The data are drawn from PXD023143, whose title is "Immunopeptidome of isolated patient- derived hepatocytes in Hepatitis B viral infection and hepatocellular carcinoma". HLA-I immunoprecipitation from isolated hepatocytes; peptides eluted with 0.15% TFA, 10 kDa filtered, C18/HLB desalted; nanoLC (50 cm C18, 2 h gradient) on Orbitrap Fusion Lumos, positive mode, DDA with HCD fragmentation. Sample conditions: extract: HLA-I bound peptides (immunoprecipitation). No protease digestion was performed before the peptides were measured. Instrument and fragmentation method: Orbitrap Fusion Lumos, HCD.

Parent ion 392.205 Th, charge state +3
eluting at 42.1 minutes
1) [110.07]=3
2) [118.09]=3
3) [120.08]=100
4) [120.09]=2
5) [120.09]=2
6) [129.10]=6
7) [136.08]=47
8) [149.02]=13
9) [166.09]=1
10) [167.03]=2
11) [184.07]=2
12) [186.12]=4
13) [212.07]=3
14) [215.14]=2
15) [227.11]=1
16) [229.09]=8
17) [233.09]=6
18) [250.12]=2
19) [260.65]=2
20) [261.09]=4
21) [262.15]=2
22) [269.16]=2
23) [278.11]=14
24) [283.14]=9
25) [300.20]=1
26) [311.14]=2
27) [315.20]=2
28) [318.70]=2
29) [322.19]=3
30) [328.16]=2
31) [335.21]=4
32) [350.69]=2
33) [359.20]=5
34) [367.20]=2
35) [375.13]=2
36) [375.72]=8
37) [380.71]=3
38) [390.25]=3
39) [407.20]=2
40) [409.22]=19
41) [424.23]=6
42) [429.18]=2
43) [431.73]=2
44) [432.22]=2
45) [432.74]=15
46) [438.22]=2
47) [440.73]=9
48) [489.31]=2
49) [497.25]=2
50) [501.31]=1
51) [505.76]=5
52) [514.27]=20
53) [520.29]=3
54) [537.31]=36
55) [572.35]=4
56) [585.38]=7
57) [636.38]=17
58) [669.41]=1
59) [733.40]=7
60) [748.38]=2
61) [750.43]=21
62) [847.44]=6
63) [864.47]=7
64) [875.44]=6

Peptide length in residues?
The peptide has 9 residues.

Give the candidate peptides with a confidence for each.
FYNNVKSRF
Probability correct: 99%

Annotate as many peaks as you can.
120.08 → immonium F
136.08 → immonium Y
166.09 → y1
229.09 → NN internal
250.12 → YN-28 internal
260.65 → y4-17^2
269.16 → y4^2
278.11 → YN internal
283.14 → a2
311.14 → b2
318.70 → y5^2
322.19 → y2
328.16 → NNV internal
367.20 → y6-17^2
375.72 → y6^2
409.22 → y3
424.23 → y7-17^2
432.74 → y7^2
505.76 → y8-17^2
514.27 → y8^2
520.29 → y4-17
537.31 → y4
636.38 → y5
733.40 → y6-17
748.38 → b6-18
750.43 → y6
847.44 → y7-17
864.47 → y7